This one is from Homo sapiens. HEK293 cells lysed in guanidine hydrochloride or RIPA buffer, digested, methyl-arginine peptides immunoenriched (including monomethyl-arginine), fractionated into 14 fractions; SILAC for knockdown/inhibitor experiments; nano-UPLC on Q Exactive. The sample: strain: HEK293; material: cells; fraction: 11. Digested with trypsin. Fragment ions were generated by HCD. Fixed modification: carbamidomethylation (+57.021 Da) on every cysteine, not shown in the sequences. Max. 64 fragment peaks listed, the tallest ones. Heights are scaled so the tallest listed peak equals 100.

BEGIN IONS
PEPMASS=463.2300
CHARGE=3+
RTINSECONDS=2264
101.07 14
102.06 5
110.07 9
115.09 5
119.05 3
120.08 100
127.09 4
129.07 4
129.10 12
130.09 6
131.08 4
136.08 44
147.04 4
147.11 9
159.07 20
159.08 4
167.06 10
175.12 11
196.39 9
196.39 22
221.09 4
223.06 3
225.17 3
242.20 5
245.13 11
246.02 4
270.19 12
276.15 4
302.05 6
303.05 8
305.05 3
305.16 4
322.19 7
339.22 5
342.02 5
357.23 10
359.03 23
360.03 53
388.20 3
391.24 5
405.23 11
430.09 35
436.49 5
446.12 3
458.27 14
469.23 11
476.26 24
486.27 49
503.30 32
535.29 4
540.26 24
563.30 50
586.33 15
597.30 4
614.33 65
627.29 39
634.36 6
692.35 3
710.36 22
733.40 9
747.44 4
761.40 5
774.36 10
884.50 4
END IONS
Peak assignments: imm Q 101.07 | imm E 102.06 | imm F 120.08 | b2-NH3^2 127.09 | y1 175.12 | a2 242.20 | b2 270.19 | y2-NH3 305.16 | y2 322.19 | b3-H2O 339.22 | b3 357.23 | y3-CH4SO 405.23 | a4 458.27 | y3 469.23 | y4-CH4SO 476.26 | b4 486.27 | y4 540.26 | y5-CH4SO 563.30 | a5 586.33 | b5-NH3 597.30 | b5 614.33 | y5 627.29 | y6-CH4SO 710.36 | a6 733.40 | b6 761.40 | y6 774.36
Hits:
- RISEQFSAM[Oxidation]FR, probability 90%
Share of listed intensity explained: 57% | Cleavages seen: 9 of 10 | Protein match: Tubulin beta-6 chain (TUBB6, Q9BUF5) | Residues: 380-390 | Residues the ladder does not order: R1-I2